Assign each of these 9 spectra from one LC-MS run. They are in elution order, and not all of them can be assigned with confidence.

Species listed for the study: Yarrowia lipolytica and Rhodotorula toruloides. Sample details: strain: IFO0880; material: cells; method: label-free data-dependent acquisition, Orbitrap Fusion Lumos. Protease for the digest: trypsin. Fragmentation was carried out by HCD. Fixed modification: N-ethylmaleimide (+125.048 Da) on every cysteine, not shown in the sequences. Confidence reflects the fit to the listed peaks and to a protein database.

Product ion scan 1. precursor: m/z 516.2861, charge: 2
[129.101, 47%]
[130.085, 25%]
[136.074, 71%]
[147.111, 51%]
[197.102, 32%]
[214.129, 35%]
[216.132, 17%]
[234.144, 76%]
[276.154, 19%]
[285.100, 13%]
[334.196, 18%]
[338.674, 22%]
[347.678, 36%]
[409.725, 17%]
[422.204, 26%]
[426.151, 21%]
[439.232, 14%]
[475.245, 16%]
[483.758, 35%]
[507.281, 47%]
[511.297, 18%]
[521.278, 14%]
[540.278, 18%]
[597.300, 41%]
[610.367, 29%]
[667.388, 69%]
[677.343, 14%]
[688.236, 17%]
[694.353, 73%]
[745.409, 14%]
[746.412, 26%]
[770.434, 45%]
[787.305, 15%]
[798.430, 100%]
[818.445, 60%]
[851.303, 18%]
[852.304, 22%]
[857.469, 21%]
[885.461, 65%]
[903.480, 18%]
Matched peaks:
* 147.11 = y1 +K
* 234.14 = y2 +S
* 422.20 = y4 +GM
* 521.28 = y5 +V
* 818.45 = y8 +PTV
* 409.73 = y8(2+)
* 214.13 = b2 +GR
* 511.30 = b5 +PTV
* 610.37 = b6 +V
* 667.39 = b7 +G
* 334.20 = b7(2+)
* 798.43 = b8 +M
* 885.46 = b9 +S
* 129.10 = y1-H2O
* 130.09 = y1-NH3
* 216.13 = y2-H2O
* 197.10 = b2-NH3
* 770.43 = a8
* 857.47 = a9
* 507.28 = parent-H2O(2+)
Ranked matches: {"GRPTVVGMSK": "90%"}
Share of listed intensity explained: 61%; Backbone bonds with an ion: 6 of 9; Residues the ladder does not order: G1-R2, P3-V5

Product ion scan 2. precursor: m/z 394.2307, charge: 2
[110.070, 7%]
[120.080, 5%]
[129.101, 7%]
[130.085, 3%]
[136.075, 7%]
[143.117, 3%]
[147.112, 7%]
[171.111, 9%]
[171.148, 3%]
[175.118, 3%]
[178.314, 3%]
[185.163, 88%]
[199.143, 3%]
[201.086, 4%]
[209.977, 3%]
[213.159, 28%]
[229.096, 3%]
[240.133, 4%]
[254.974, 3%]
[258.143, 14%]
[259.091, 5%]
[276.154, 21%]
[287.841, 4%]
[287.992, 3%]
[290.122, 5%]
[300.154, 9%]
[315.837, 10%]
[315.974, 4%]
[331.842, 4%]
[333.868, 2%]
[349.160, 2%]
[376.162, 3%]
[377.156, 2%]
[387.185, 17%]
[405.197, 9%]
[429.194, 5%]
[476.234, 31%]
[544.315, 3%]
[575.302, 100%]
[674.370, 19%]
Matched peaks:
* 147.11 = y1 +K
* 276.15 = y2 +E
* 405.20 = y3 +E
* 476.23 = y4 +A
* 575.30 = y5 +V
* 674.37 = y6 +V
* 213.16 = b2 +LV
* 129.10 = y1-H2O
* 130.09 = y1-NH3
* 258.14 = y2-H2O
* 387.19 = y3-H2O
* 185.16 = a2
* 143.12 = VA-CO internal
* 171.11 = VA internal
* 171.15 = VV-CO internal
* 199.14 = VV internal
* 201.09 = AE internal
* 259.09 = EE internal
* 300.15 = VAE internal
* 429.19 = VAEE internal
Ranked matches: {"LVVAEEK": "98%"}
Share of listed intensity explained: 83%; Backbone bonds with an ion: 6 of 6; Residues the ladder does not order: none

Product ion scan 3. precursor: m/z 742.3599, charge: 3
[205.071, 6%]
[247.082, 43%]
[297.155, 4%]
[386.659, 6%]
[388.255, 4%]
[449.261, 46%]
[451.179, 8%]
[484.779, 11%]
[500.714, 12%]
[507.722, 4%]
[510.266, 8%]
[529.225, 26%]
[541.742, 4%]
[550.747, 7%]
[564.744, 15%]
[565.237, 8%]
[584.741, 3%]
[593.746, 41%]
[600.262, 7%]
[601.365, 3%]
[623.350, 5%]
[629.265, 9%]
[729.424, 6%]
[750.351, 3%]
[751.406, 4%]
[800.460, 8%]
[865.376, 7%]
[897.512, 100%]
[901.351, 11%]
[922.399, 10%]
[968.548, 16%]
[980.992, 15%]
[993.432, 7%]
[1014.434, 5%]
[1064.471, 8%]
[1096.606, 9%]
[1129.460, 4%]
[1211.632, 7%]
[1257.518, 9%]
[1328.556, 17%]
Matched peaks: no assignments
Ranked matches: no peptide assigned

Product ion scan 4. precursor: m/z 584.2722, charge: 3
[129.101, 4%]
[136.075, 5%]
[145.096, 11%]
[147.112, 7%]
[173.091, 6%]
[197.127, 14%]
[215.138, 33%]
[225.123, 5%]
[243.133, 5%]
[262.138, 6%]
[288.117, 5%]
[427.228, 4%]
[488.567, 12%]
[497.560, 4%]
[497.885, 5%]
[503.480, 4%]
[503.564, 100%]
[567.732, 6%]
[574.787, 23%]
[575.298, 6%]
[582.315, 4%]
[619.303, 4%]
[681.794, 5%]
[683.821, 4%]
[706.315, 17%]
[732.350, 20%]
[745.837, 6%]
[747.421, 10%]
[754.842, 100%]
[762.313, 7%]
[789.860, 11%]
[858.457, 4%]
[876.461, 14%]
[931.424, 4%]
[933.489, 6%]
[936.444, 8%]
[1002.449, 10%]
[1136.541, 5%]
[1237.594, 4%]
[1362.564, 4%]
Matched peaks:
* 147.11 = y1 +K
* 262.14 = y2 +D
* 931.42 = y7
* 1002.45 = y8 +A
* 706.32 = y12(2+)
* 754.84 = y13(2+) +P
* 503.56 = y13(3+)
* 243.13 = b2 +EL
* 129.10 = y1-H2O
* 745.84 = y13-H2O(2+)
* 225.12 = b2-H2O
* 215.14 = a2
Ranked matches: {"ELPGNTHAEQCALDK": "90%"}
Share of listed intensity explained: 58%; Backbone bonds with an ion: 6 of 14; Residues the ladder does not order: E1-L2, G4-H7, E9-L13

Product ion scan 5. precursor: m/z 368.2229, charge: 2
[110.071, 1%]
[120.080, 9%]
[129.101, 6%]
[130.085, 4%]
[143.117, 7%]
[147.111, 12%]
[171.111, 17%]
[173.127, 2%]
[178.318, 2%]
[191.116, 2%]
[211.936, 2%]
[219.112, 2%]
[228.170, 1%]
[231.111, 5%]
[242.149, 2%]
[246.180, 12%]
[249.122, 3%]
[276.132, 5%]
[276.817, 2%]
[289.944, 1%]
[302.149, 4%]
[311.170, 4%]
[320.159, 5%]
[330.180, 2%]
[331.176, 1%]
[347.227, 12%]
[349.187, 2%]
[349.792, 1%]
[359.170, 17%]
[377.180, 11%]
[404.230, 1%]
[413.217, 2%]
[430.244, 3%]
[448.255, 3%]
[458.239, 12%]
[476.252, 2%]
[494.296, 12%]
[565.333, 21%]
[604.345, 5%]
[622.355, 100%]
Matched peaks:
* 147.11 = y1 +K
* 347.23 = y3 +SI
* 494.30 = y4 +F
* 565.33 = y5 +A
* 171.11 = b2 +VA
* 242.15 = b3 +A
* 476.25 = b5 +FS
* 129.10 = y1-H2O
* 130.09 = y1-NH3
* 458.24 = b5-H2O
* 143.12 = a2
* 448.26 = a5
* 377.18 = AAFS internal
* 120.08 = imm. F
Ranked matches: {"VAAFSIK": "70%", "VAAFSLK": "5%"}
The sequence fits with Ile and with Leu.

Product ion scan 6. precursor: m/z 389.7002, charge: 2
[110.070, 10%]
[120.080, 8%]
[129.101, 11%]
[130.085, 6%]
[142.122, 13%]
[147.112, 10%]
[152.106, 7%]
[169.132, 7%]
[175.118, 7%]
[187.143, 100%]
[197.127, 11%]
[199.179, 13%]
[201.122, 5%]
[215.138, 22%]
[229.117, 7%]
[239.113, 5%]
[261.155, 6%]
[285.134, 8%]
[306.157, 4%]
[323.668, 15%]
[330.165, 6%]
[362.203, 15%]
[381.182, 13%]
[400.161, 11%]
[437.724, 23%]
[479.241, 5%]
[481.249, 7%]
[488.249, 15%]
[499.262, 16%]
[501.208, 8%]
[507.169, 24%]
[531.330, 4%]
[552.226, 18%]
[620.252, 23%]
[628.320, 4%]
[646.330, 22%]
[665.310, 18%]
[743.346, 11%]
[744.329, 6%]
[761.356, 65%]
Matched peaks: no assignments
Ranked matches: unidentified

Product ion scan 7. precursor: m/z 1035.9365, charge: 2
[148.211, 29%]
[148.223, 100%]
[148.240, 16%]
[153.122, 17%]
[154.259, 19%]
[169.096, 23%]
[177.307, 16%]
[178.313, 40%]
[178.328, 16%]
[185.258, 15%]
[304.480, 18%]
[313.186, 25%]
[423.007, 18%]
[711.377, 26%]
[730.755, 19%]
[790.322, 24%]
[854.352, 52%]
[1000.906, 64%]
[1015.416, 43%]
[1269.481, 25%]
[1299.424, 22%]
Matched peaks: no assignments
Ranked matches: unidentified

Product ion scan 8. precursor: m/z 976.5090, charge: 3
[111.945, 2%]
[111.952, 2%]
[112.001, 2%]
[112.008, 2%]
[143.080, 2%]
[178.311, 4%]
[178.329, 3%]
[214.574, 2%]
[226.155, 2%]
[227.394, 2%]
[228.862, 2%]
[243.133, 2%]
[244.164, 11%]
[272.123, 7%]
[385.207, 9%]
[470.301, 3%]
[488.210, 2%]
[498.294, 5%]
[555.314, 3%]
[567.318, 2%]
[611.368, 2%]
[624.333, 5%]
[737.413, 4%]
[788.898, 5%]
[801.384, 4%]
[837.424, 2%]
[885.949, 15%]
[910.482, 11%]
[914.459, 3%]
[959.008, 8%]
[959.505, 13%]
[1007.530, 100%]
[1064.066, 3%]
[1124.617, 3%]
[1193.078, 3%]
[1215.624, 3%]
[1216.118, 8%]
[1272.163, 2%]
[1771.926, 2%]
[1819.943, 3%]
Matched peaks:
* 1215.62 = y11
* 1272.16 = y23(2+)
* 143.08 = b2 +AA
* 272.12 = b3 +E
* 385.21 = b4 +L
* 498.29 = b5 +L
* 555.31 = b6 +G
* 1819.94 = y17-H2O
* 910.48 = y17-H2O(2+)
* 959.01 = y18-H2O(2+)
* 959.51 = y18-NH3(2+)
* 1007.53 = y19-H2O(2+)
* 1064.07 = y20-H2O(2+)
* 243.13 = EL internal
Ranked matches: {"AAELLGCIPPPPVLESTPSVTRPQDSK": "60%"}

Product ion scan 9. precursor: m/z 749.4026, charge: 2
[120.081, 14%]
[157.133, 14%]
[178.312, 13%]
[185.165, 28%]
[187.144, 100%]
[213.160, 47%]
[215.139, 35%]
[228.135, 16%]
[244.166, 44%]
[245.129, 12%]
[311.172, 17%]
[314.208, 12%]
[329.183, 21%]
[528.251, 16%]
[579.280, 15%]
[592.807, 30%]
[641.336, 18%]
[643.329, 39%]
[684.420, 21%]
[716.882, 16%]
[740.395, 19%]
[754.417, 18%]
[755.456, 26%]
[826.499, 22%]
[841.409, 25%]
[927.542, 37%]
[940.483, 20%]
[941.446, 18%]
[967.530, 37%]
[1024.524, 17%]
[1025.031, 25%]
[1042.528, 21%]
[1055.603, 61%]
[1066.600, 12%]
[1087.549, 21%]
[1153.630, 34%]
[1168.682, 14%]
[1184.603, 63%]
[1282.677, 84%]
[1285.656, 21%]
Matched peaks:
* 244.17 = y2 +PK
* 579.28 = y5 +GYD
* 841.41 = y7 +YV
* 940.48 = y8 +V
* 1087.55 = y9 +F
* 1184.60 = y10 +P
* 592.81 = y10(2+)
* 1285.66 = y11 +T
* 643.33 = y11(2+)
* 213.16 = b2 +LV
* 314.21 = b3 +T
* 185.17 = a2
* 740.40 = parent-H2O(2+)
* 120.08 = imm. F
Ranked matches: {"LVTPFVYVGYDPK": "95%"}
Share of listed intensity explained: 35%; Backbone bonds with an ion: 7 of 12; Residues the ladder does not order: L1-V2, Y7-V8, G9-D11, P12-K13
Probable second peptide in the scan: TIESVNVIISMYK (2+), giving b2 215.14, y4 528.25, y5 641.34, y6 754.42, y8 967.53, y9 1066.60, y10 1153.63, y11 1282.68